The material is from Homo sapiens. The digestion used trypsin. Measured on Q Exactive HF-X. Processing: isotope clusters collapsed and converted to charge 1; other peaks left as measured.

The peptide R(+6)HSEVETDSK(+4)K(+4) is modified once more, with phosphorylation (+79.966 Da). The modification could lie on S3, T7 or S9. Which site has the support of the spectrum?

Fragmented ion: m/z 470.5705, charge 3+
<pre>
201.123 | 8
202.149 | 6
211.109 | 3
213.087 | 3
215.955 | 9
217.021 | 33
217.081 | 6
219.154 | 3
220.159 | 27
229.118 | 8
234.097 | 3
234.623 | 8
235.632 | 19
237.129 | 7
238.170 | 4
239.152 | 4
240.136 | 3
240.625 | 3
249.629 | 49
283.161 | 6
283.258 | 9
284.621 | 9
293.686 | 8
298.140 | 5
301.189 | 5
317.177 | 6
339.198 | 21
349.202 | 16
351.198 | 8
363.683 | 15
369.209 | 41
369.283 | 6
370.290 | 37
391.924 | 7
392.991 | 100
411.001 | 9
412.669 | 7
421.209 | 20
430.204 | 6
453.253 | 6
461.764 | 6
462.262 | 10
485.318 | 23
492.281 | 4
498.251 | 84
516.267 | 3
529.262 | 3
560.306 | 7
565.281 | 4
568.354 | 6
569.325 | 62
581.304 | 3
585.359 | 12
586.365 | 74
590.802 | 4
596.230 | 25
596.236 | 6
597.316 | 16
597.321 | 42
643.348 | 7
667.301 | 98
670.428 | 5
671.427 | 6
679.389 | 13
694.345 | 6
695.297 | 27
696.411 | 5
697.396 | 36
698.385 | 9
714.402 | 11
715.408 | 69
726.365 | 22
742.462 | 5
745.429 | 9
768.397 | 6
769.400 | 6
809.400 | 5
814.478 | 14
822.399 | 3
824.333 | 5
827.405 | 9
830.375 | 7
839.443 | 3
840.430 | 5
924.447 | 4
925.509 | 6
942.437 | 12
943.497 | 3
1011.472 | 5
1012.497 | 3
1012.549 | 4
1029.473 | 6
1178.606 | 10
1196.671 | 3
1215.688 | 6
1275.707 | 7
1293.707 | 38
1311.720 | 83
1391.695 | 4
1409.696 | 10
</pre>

The modification is on S3: R(+6)HS(ph)EVETDSK(+4)K(+4). y5 at 586.365, b5 at 695.297 and y6 at 715.408 will fit S3 but will not fit T7. Fits S3, not S9: y3 at 370.290, y5 at 586.365 and y6 at 715.408.

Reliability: 99%
Annotation:
283.258: y2
370.290: y3
485.318: y4
586.365: y5
293.686: y5++
715.408: y6
814.478: y7
234.097: b3++
596.230: b4
695.297: b5
824.333: b6
412.669: b6++
568.354: y5-H2O
697.396: y6-H2O
698.385: y6-NH3
349.202: y6-H2O++
925.509: y8-H2O
1012.549: y9-H3PO4
283.161: b2-NH3
369.209: b3-H3PO4
498.251: b4-H3PO4
249.629: b4-H3PO4++
597.321: b5-H3PO4
726.365: b6-H3PO4
363.683: b6-H3PO4++
827.405: b7-H3PO4
942.437: b8-H3PO4
1029.473: b9-H3PO4
581.304: b10-H3PO4++
667.301: a5
1409.696: precursor
201.123: int(EV-CO)
202.149: int(SK(+4)-H2O)
211.109: int(EV-H2O)
217.081: int(TD)
220.159: int(SK(+4))
229.118: int(EV)